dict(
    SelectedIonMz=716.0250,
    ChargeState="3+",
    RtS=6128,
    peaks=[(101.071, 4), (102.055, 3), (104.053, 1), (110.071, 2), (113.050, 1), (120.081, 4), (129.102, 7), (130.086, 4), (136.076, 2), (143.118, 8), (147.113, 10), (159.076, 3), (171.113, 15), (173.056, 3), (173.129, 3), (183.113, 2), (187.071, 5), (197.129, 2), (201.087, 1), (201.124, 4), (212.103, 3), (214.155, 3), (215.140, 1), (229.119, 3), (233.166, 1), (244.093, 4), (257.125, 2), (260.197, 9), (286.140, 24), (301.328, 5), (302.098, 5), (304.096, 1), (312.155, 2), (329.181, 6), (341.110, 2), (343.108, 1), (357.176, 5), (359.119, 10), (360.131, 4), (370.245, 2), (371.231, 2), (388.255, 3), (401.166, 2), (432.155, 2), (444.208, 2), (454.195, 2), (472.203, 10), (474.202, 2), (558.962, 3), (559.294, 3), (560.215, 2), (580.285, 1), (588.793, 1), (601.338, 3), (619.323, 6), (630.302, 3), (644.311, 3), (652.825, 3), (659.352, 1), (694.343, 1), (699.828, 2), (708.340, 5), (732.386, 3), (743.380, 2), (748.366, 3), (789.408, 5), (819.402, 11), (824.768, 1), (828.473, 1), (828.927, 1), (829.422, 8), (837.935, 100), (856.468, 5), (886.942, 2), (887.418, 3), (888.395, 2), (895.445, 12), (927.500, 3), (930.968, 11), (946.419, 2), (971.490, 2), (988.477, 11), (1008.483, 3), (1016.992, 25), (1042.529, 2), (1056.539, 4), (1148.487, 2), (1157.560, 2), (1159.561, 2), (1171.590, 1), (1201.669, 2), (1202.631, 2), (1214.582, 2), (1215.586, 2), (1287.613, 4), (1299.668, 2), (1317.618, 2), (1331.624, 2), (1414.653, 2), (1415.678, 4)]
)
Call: LGDADPNFDRLIAECQQLK
Match confidence: confident
Calculated monoisotopic mass: 2145.0525 Da
Mass error: +0.3 ppm
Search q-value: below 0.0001
Species: Mus musculus
Residues whose order the peaks leave open: F8-D9, R10-L11, C15-Q16
Identified fragments: 147.113 [y(1)+ +K]; 260.197 [y(2)+ +L]; 388.255 [y(3)+ +Q]; 619.323 [y(5)+ +CQ]; 748.366 [y(6)+ +E]; 819.402 [y(7)+ +A]; 1201.669 [y(10)+ +RLI]; 601.338 [y(10)++]; 732.386 [y(12)++ +FD]; 789.408 [y(13)++ +N]; 837.935 [y(14)++ +P]; 895.445 [y(15)++ +D]; 930.968 [y(16)++ +A]; 988.477 [y(17)++ +D]; 1016.992 [y(18)++ +G]; 171.113 [b(2)+ +LG]; 286.140 [b(3)+ +D]; 357.176 [b(4)+ +A]; 472.203 [b(5)+ +D]; 1214.582 [b(11)+]; 129.102 [y(1)-H2O+]; 130.086 [y(1)-NH3+]; 370.245 [y(3)-H2O+]; 371.231 [y(3)-NH3+]; 1299.668 [y(11)-NH3+]; 828.927 [y(14)-H2O++]; 829.422 [y(14)-NH3++]; 886.942 [y(15)-NH3++]; 1008.483 [y(18)-NH3++]; 454.195 [b(5)-H2O+]; 143.118 [a(2)+]; 329.181 [a(4)+]; 444.208 [a(5)+]; 159.076 [internal-DA-CO]; 173.056 [internal-GD]; 187.071 [internal-DA]; 201.087 [internal-AE]; 212.103 [internal-PN]; 244.093 [internal-GDA]; 257.125 [internal-QQ]; 302.098 [internal-DAD]; 304.096 [internal-AEC]; 359.119 [internal-GDAD]; 360.131 [internal-CQQ]; 432.155 [internal-AECQ]; 474.202 [internal-DPNF]; 630.302 [internal-PNFDR]; 743.380 [internal-PNFDRL]; 101.071 [Q immonium]; 102.055 [E immonium]; 120.081 [F immonium]; 1215.586 [b(11)+ isotope]

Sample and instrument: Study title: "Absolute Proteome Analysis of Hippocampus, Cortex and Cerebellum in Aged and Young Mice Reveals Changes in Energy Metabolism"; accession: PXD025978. The sample was taken from Mus musculus. The digesting enzyme was trypsin. Fragmentation was carried out by HCD, with Q Exactive HF as the instrument.